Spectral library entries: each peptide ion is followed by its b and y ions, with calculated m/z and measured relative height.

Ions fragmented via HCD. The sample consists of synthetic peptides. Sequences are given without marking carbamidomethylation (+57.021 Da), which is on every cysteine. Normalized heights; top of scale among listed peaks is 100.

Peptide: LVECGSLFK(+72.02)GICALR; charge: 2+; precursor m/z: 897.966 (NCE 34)
175.119|100 y1
213.160|32 b2
288.203|19 y2
689.376|16 y6
1620.812|10 b14

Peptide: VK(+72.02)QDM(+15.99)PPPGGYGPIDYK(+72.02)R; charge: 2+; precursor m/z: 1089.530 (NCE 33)
175.119|83 y1
300.192|34 b2
375.235|8 y2
428.250|10 b3
538.298|45 y3
543.277|19 b4
647.825|8 y11^2
653.325|14 y4
690.313|10 b5
696.351|48 y12^2
744.878|70 y13^2
863.462|7 y6
920.484|25 y7
1140.568|18 y9
1197.590|9 y10
1294.643|35 y11
1391.695|46 y12
1488.748|100 y13

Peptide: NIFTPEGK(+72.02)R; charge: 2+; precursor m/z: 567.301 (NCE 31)
175.119|13 y1
228.134|57 b2
329.680|24 y5^2
375.203|19 b3
375.235|1 y2
380.203|5 y6^2
432.257|11 y3
476.250|4 b4
561.299|3 y4
573.303|1 b5
658.352|88 y5
759.400|53 y6
906.468|100 y7

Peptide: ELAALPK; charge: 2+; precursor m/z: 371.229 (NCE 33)
147.113|13 y1
243.134|2 b2
244.166|100 y2
314.171|1 b3
357.250|14 y3
428.287|11 y4
499.324|18 y5
612.408|1 y6

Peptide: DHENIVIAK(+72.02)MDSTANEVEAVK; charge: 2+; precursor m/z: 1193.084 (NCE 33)
147.113|12 y1
246.181|6 y2
253.093|92 b2
317.218|8 y3
382.136|60 b3
446.261|16 y4
496.179|100 b4
545.329|11 y5
609.263|92 b5
708.331|56 b6
788.415|11 y7
821.415|19 b7
859.452|5 y8
892.452|12 b8
960.500|7 y9
1047.532|11 y10
1092.568|15 b9
1162.559|10 y11
1293.599|16 y12
1493.715|9 y13
1564.752|18 y14
1677.836|11 y15
1776.905|5 y16

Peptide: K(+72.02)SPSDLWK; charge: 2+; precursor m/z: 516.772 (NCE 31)
147.113|38 y1
288.155|70 b2
333.192|23 y2
373.198|15 y6^2
385.208|9 b3
416.714|2 y7^2
446.276|10 y3
472.240|1 b4
561.303|5 y4
648.335|6 y5
700.351|2 b6
745.388|100 y6
832.420|34 y7

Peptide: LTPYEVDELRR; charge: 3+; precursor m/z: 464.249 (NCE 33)
175.119|25 y1
215.139|15 b2
222.656|8 y3^2
287.177|20 y4^2
331.220|1 y2
344.690|3 y5^2
394.225|20 y6^2
444.304|4 y3
458.746|34 y7^2
540.278|85 y8^2
573.347|9 y4
588.804|100 y9^2
639.328|3 y10^2
688.374|5 y5
787.442|5 y6
916.485|5 y7
1079.548|3 y8

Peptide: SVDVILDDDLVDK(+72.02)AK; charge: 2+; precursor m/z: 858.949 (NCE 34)
147.113|6 y1
187.108|46 b2
218.150|5 y2
302.135|100 b3
401.203|39 b4
418.266|22 y3
514.287|7 b5
533.293|29 y4
632.361|14 y5
745.445|11 y6
860.472|11 y7
975.499|16 y8
1090.526|44 y9
1203.610|63 y10
1316.694|29 y11
1415.763|4 y12
1530.790|5 y13

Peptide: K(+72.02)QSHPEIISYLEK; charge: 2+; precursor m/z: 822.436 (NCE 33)
147.113|100 y1
276.155|19 y2
329.182|62 b2
389.239|9 y3
416.214|24 b3
546.303|11 y9^2
552.303|12 y4
553.273|30 b4
639.335|20 y5
722.378|30 y12^2
752.419|11 y6
892.452|18 b7
1005.536|29 b8
1091.598|64 y9
1092.568|39 b9
1255.632|22 b10
1315.689|17 y11
1368.716|14 b11

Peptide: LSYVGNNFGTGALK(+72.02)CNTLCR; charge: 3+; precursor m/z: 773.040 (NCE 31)
175.119|100 y1
201.123|54 b2
224.620|2 y3^2
364.187|44 b3
448.234|7 y3
520.277|33 b5
604.300|27 y9^2
634.320|18 b6
842.401|19 y14^2
895.431|15 b8
977.467|2 y17^2
1181.559|13 b12
1294.643|10 b13
1365.661|10 y11
1683.794|3 y14